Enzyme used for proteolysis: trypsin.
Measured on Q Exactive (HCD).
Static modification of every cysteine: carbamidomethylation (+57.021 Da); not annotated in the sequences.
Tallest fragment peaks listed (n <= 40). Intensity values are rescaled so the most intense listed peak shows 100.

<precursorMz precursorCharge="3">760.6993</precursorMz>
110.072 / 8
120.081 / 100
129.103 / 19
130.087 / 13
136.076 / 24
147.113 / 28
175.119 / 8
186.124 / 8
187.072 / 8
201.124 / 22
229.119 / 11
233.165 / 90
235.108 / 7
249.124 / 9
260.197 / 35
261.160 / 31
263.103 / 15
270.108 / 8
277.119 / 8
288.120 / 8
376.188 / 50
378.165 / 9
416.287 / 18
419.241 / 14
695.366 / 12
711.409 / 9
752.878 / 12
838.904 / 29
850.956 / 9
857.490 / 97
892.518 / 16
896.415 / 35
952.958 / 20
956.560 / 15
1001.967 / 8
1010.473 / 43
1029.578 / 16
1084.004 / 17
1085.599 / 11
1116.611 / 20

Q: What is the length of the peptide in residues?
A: The peptide has 20 residues.

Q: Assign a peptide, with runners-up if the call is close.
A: {"IFDLDGDDCLSHSEFLGVLK": "99%"}

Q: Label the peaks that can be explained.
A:
m/z 147.11: y1
m/z 260.20: y2
m/z 416.29: y4
m/z 892.52: y8
m/z 1029.58: y9
m/z 1116.61: y10
m/z 695.37: y12^2
m/z 752.88: y13^2
m/z 838.90: y15^2
m/z 896.42: y16^2
m/z 952.96: y17^2
m/z 1010.47: y18^2
m/z 1084.00: y19^2
m/z 261.16: b2
m/z 376.19: b3
m/z 129.10: y1-18
m/z 130.09: y1-17
m/z 1001.97: y18-17^2
m/z 233.17: a2
m/z 201.12: LS internal
m/z 229.12: DL internal
m/z 235.11: FD-28 internal
m/z 249.12: EF-28 internal
m/z 263.10: FD internal
m/z 277.12: EF internal
m/z 110.07: immonium H
m/z 120.08: immonium F

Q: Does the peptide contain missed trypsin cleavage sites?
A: No site was missed.

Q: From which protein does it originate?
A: Mitochondrial calcium uptake 2 (MICU2, E1C179, Gallus gallus), residues 382 to 401.

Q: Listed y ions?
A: y1, y2, y4, y8, y9, y10, y12, y13, y15, y16, y17, y18 and y19.

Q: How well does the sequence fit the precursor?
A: m/z (calc) = 760.6999; error = -0.8 ppm.